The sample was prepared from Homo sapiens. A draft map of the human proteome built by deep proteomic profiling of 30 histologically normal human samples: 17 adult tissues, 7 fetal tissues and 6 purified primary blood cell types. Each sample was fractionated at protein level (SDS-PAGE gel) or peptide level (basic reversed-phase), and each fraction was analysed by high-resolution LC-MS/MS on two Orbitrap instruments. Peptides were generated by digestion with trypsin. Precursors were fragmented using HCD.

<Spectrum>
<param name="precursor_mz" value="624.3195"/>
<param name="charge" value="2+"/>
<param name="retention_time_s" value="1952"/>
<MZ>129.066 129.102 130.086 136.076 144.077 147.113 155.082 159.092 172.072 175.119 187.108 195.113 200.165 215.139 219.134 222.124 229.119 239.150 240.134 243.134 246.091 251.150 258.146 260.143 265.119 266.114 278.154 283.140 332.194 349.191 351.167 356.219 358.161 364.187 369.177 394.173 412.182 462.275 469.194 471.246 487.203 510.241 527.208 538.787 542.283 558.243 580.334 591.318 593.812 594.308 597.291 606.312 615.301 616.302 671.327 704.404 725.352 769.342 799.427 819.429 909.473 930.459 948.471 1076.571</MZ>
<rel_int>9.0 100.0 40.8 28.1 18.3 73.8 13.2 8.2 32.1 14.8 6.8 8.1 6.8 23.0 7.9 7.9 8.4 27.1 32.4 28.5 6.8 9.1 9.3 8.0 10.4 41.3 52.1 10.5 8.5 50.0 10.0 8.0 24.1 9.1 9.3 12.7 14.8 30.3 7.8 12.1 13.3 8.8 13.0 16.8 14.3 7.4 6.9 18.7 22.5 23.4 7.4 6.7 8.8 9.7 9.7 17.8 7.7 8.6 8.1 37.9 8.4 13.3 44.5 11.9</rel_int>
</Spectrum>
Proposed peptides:
* [Carbamyl]-QKEDLELAMK	secure, 99%
PTMs: carbamylation on the N-terminus | Elemental formula: C52H90N14O19S | Monoisotopic mass: 1246.6227 Da | From protein: Serine/threonine-protein kinase 10 (STK10, O94804) | Location: 702-711 | Observed mass: 1246.624 Da
Annotation:
m/z 129.102: y1-H2O
m/z 130.086: y1-NH3
m/z 144.077: a1
m/z 147.113: y1
m/z 172.072: b1
m/z 215.139: internal LE-CO
m/z 229.119: internal DL
m/z 240.134: internal KE-H2O
m/z 243.134: internal LE
m/z 258.146: internal KE
m/z 260.143: y2-H2O
m/z 278.154: y2
m/z 283.140: b2-NH3
m/z 349.191: y3
m/z 356.219: internal LEL
m/z 358.161: internal EDL
m/z 412.182: b3-NH3
m/z 462.275: y4
m/z 471.246: internal DLEL
m/z 487.203: internal EDLE
m/z 527.208: b4-NH3
m/z 538.787: y9²⁺
m/z 591.318: y5
m/z 704.404: y6
m/z 769.342: b6-NH3
m/z 819.429: y7
m/z 930.459: y8-H2O
m/z 948.471: y8
m/z 1076.571: y9